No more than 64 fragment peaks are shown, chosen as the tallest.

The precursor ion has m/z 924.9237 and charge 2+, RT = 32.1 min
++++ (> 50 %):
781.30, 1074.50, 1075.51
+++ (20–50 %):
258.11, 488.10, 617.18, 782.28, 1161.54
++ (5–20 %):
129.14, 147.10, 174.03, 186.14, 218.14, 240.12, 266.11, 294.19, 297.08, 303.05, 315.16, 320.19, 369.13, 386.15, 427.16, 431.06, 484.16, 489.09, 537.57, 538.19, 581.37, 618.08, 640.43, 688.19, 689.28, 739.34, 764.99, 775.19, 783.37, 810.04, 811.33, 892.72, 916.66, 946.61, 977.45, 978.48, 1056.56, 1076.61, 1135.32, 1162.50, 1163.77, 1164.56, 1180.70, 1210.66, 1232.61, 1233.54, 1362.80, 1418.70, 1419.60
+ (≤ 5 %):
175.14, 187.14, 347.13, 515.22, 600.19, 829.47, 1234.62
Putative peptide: (+42.01)-MEQGEASPPVPAEHEAK
Certainty: 0.99
Close rivals: -
Modifications: acetylation on the N-terminus; Precursor error: -1.7 ppm; Explained intensity: 68%; Bonds covered: 13 of 16; Taxon: Mus musculus; Observed mass: 1847.833 Da
Fragment assignments: y1+ (147.10) | y2+ (218.14) | y3+ (347.13) | y4+ (484.16) | y7+ (781.30) | y9+ (977.45) | y10+ (1074.50) | y10++ (538.19) | y11+ (1161.54) | y11++ (581.37) | y12+ (1232.61) | y14+ (1418.70) | b1+ (174.03) | b2+ (303.05) | b3+ (431.06) | b4+ (488.10) | b5+ (617.18) | b6+ (688.19) | b7+ (775.19) | y1-H2O+ (129.14) | y10-H2O+ (1056.56) | y16-H2O++ (829.47) | b5-NH3+ (600.19) | b4+ isotope (489.09) | b5+ isotope (618.08) | b6+ isotope (689.28) | y7+ isotope (782.28) | y9+ isotope (978.48) | y10+ isotope (1075.51) | y11+ isotope (1162.50) | y12+ isotope (1233.54) | y14+ isotope (1419.60)

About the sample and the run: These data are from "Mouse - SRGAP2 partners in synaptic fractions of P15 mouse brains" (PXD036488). The analysed material came from Mus musculus. Synaptic membranes were prepared by subcellular fractionation and solubilised in CHAPS, then co-immunoprecipitated with antibody cross-linked to protein G magnetic beads. Proteins were digested on the beads with trypsin/LysC and desalted on C18 StageTips. LC-MS/MS was run on an Orbitrap Fusion. Sample details: strain: Swiss; material: brain synaptic membrane fraction; time: postnatal day 15; extract: co-immunoprecipitation, on-bead tryptic digest. Protein digestion was performed with trypsin. The measurements used Orbitrap Fusion as the mass spectrometer and HCD for fragmentation. Low-resolution MS/MS; allow 0.5 m/z on fragment masses.